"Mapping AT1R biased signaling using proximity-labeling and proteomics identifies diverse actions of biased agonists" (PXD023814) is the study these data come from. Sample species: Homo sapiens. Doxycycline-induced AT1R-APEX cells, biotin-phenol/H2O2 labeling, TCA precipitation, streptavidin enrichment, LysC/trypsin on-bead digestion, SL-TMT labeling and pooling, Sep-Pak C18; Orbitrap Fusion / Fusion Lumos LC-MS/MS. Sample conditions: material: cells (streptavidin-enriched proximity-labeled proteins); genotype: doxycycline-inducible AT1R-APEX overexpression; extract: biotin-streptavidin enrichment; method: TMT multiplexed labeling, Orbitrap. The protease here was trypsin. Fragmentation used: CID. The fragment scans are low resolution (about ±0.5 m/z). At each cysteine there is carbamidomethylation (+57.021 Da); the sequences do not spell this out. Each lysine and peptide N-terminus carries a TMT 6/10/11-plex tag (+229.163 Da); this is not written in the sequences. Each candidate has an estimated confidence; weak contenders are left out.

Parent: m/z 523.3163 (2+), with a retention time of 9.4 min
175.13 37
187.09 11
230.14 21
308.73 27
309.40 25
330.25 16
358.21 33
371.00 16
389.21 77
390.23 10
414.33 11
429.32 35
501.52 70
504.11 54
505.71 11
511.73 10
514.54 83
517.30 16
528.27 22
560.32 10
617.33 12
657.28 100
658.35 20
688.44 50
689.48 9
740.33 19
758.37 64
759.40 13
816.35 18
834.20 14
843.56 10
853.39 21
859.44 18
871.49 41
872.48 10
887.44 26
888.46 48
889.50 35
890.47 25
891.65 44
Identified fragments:
| m/z | ion |
|---|---|
| 175.13 | y1+ |
| 389.21 | y3+ |
| 617.33 | y5+ |
| 309.40 | y5++ |
| 688.44 | y6+ |
| 358.21 | b1+ |
| 429.32 | b2+ |
| 528.27 | b3+ |
| 657.28 | b4+ |
| 758.37 | b5+ |
| 871.49 | b6+ |
| 740.33 | b5-H2O+ |
| 853.39 | b6-H2O+ |
| 330.25 | a1+ |
| 514.54 | parent-H2O++ |
| 390.23 | y3+ iso1 |
| 658.35 | b4+ iso1 |
| 689.48 | y6+ iso1 |
| 759.40 | b5+ iso1 |
| 872.48 | b6+ iso1 |
Top candidate: QAVETLR
Confidence: confident
PTMs: only the fixed ones; Monoisotopic mass: 1044.6130 Da; Share of listed intensity explained: 59%; Bond coverage: 6 of 6; Protein match: Tyrosine-protein phosphatase non-receptor type 13 (PTPN13, Q12923); Protein positions: 1433-1439; Stretches of unproven order: none